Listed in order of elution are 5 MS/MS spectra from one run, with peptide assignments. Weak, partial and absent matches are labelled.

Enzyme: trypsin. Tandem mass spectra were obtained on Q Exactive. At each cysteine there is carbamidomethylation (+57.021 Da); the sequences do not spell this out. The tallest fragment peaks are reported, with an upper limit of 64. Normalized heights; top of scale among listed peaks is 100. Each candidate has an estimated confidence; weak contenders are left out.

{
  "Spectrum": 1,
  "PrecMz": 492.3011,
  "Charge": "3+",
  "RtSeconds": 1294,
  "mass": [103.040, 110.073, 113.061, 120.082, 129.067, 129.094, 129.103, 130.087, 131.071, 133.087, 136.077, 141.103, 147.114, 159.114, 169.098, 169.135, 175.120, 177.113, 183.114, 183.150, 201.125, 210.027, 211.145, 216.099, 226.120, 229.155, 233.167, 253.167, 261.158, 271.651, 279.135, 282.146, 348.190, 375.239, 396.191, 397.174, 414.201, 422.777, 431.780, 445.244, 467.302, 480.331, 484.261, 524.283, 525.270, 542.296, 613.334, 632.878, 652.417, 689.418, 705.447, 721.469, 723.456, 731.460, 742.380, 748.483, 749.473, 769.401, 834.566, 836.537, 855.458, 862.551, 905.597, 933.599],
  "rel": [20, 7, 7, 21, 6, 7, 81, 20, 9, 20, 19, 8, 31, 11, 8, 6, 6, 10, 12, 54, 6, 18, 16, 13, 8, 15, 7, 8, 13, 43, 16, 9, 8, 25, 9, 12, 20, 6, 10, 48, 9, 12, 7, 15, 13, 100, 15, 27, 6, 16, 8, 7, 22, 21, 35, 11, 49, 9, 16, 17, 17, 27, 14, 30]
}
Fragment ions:
| m/z | ion |
|---|---|
| 147.114 | y1 |
| 261.158 | y2 |
| 348.190 | y3 |
| 445.244 | y4 |
| 542.296 | y5 |
| 271.651 | y5++ |
| 613.334 | y6 |
| 632.878 | y12++ |
| 689.418 | y13++ |
| 211.145 | b2 |
| 480.331 | b4 |
| 749.473 | b7 |
| 375.239 | b7++ |
| 862.551 | b8 |
| 431.780 | b8++ |
| 933.599 | b9 |
| 467.302 | b9++ |
| 129.103 | y1-H2O |
| 130.087 | y1-NH3 |
| 524.283 | y5-H2O |
| 525.270 | y5-NH3 |
| 731.460 | b7-H2O |
| 422.777 | b8-H2O++ |
| 183.150 | a2 |
| 834.566 | a8 |
| 905.597 | a9 |
| 141.103 | internal PA-CO |
| 169.098 | internal PA |
| 282.146 | internal PPS |
| 396.191 | internal PPSN |
Candidates:
1. PIIRPATLAPPSNK | strong, 90%
Modified residues: none

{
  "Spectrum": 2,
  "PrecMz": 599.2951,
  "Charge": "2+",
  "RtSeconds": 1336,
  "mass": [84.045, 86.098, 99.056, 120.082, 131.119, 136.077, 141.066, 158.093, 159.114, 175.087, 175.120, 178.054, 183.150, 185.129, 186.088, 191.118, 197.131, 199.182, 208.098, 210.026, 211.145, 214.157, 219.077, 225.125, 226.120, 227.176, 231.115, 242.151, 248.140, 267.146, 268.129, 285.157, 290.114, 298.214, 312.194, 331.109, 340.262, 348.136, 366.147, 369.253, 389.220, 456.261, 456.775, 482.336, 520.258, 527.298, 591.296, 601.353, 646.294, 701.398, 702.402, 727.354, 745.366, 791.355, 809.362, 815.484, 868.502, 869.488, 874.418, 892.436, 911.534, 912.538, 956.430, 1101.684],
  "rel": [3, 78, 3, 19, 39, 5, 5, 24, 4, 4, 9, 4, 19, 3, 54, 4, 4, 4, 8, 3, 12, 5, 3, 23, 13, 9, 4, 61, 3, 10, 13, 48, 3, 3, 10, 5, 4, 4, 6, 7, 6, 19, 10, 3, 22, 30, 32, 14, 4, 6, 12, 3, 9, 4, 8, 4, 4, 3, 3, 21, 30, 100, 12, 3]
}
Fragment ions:
| m/z | ion |
|---|---|
| 175.120 | y1 |
| 809.362 | y6 |
| 956.430 | y7 |
| 185.129 | b2 |
| 242.151 | b3 |
| 389.220 | b4 |
| 158.093 | y1-NH3 |
| 745.366 | y6-CH4SO |
| 791.355 | y6-H2O |
| 892.436 | y7-CH4SO |
| 214.157 | a3 |
| 84.045 | imm Q-NH3 |
| 86.098 | imm L/I |
| 120.082 | imm F |
Candidates:
1. LAGFLM[Oxidation]QMDR | weak, 50%
2. LAGFLMQM[Oxidation]DR | very weak, 35%
3. something else | very weak, 15%

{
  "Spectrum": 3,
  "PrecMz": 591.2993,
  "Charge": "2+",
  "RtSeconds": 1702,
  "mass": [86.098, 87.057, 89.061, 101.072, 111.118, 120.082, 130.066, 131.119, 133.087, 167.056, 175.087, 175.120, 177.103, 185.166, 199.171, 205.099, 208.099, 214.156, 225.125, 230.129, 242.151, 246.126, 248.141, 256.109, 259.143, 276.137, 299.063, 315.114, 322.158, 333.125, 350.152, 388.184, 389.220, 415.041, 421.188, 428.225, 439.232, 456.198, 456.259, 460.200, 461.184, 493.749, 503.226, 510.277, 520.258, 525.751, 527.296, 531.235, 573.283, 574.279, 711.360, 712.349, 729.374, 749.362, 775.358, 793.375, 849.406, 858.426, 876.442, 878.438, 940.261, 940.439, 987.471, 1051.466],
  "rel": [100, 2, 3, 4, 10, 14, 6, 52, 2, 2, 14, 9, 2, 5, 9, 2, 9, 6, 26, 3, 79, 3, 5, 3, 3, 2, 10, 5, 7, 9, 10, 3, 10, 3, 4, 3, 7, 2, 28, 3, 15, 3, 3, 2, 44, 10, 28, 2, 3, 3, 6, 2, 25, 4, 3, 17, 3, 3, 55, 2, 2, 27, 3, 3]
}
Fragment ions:
| m/z | ion |
|---|---|
| 175.120 | y1 |
| 421.188 | y3 |
| 793.375 | y6 |
| 940.439 | y7 |
| 242.151 | b3 |
| 389.220 | b4 |
| 531.235 | y4-H2O |
| 775.358 | y6-H2O |
| 388.184 | y6-H2O++ |
| 1051.466 | y9-NH3 |
| 525.751 | y9-H2O++ |
| 214.156 | a3 |
| 276.137 | internal AGF |
| 520.258 | internal FLMQ |
| 86.098 | imm L/I |
| 101.072 | imm Q |
| 120.082 | imm F |
Candidates:
1. LAGFLMQMDR | strong, 90%
Modified residues: none
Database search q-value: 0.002

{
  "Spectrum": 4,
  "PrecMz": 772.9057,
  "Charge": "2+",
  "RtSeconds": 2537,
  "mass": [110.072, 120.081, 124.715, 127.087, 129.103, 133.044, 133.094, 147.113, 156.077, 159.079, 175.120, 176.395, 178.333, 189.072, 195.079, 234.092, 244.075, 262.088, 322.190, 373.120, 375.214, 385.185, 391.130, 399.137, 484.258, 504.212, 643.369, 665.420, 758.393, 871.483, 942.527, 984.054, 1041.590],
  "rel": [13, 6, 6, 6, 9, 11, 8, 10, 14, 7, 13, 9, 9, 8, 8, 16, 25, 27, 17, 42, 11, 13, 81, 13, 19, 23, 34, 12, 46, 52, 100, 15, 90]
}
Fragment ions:
| m/z | ion |
|---|---|
| 175.120 | y1 |
| 322.190 | y2 |
| 643.369 | y5 |
| 758.393 | y6 |
| 871.483 | y7 |
| 942.527 | y8 |
| 1041.590 | y9 |
| 262.088 | b2 |
| 391.130 | b3 |
| 504.212 | b4 |
| 244.075 | b2-H2O |
| 373.120 | b3-H2O |
| 133.044 | a1 |
| 234.092 | a2 |
| 110.072 | imm H |
| 120.081 | imm F |
Candidates:
1. CTEIVAIDALHFR | very strong, 99%
Modified residues: only the fixed ones
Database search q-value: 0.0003

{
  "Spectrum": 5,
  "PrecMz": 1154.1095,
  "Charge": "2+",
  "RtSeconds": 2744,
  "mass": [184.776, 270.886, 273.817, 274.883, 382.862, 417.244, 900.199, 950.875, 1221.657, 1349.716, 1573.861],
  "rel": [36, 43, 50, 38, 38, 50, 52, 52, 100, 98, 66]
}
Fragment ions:
| m/z | ion |
|---|---|
| 417.244 | y3 |
| 1221.657 | y10 |
| 1349.716 | y11 |
Candidates:
1. QVVSSSEQLQSYQAEIIELR | weak, 60%
2. something else | weak, 40%